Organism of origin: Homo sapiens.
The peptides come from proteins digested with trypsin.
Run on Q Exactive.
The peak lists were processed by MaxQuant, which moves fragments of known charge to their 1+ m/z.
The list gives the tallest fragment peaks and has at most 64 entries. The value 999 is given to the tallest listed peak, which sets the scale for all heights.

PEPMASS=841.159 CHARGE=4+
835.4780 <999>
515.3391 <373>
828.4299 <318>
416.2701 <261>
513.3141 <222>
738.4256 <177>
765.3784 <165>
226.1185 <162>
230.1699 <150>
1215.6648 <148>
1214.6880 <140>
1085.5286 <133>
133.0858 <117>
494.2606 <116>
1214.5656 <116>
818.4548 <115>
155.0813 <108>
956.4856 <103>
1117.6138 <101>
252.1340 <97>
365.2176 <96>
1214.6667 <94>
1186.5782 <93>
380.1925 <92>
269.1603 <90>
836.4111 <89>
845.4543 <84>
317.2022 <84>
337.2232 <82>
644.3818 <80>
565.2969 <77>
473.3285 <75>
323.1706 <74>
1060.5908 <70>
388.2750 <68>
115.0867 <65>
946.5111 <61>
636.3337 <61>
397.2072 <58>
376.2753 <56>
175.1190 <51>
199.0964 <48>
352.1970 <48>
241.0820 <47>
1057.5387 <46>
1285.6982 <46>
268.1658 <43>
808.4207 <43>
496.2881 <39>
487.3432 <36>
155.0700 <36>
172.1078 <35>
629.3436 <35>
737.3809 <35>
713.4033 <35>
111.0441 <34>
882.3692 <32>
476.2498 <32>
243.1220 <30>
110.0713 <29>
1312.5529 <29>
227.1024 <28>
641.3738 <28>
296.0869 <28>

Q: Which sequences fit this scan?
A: (tmt)-SVVES(ph)DQEEPPGLEAAEAPGPQPPQPLQR (99%)

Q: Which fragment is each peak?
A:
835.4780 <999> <y7+>
515.3391 <373> <b3+>
828.4299 <318> <b6-H3PO4+>
416.2701 <261> <b2+>
513.3141 <222> <y4+>
738.4256 <177> <y6+>
765.3784 <165> <?>
226.1185 <162> <int PQ>
230.1699 <150> <whole tag>
1215.6648 <148> <?>
1214.6880 <140> <?>
1085.5286 <133> <b8-H3PO4+>
133.0858 <117> <?>
494.2606 <116> <int PPGLE>
1214.5656 <116> <b9-H3PO4+>
818.4548 <115> <y7-NH3+>
155.0813 <108> <int PG>
956.4856 <103> <b7-H3PO4+>
1117.6138 <101> <y10+>
252.1340 <97> <int PPG>
365.2176 <96> <int PPGL>
1214.6667 <94> <y11+>
1186.5782 <93> <?>
380.1925 <92> <int PGPQ>
269.1603 <90> <?>
836.4111 <89> <?>
845.4543 <84> <?>
317.2022 <84> <b1+>
337.2232 <82> <?>
644.3818 <80> <b4+>
565.2969 <77> <int PPGLEA>
473.3285 <75> <?>
323.1706 <74> <int PQP>
1060.5908 <70> <y9+>
388.2750 <68> <a2+>
115.0867 <65> <?>
946.5111 <61> <y8-NH3+>
636.3337 <61> <?>
397.2072 <58> <int PGLE>
376.2753 <56> <?>
175.1190 <51> <y1+>
199.0964 <48> <?>
352.1970 <48> <?>
241.0820 <47> <?>
1057.5387 <46> <?>
1285.6982 <46> <y12+>
268.1658 <43> <int PGL>
808.4207 <43> <?>
496.2881 <39> <y4-NH3+>
487.3432 <36> <a3+>
155.0700 <36> <?>
172.1078 <35> <?>
629.3436 <35> <?>
737.3809 <35> <?>
713.4033 <35> <b5-H3PO4+>
111.0441 <34> <?>
882.3692 <32> <?>
476.2498 <32> <?>
243.1220 <30> <?>
110.0713 <29> <?>
1312.5529 <29> <b9+>
227.1024 <28> <int EP>
641.3738 <28> <y5+>
296.0869 <28> <?>

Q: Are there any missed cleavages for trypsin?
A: No.

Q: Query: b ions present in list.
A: b1, b2, b3, b4 and b9.

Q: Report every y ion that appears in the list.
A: y1, y4, y5, y6, y7, y9, y10, y11 and y12.